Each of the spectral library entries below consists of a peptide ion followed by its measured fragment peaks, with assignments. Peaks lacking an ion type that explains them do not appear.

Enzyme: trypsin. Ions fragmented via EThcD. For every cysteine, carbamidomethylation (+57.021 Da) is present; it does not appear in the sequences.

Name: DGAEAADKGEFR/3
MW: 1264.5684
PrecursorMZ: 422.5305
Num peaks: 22
173.055 24 b2
244.092 28 b3
322.187 42 y2
373.135 31 b4
390.161 20 c4
411.708 28 y7(2+)
416.526 74 prec-H2O(3+)
447.227 70 y8(2+)
492.231 20 z4
503.739 36 z9(2+)
511.748 87 y9(2+)
532.236 25 c6
539.257 59 z10(2+)
547.266 65 y10(2+)
647.262 83 c7
735.352 28 z6
775.357 29 c8
806.390 25 z7
832.378 56 c9
877.428 53 z8
961.420 59 c10
1108.488 100 c11
Confidence: almost certain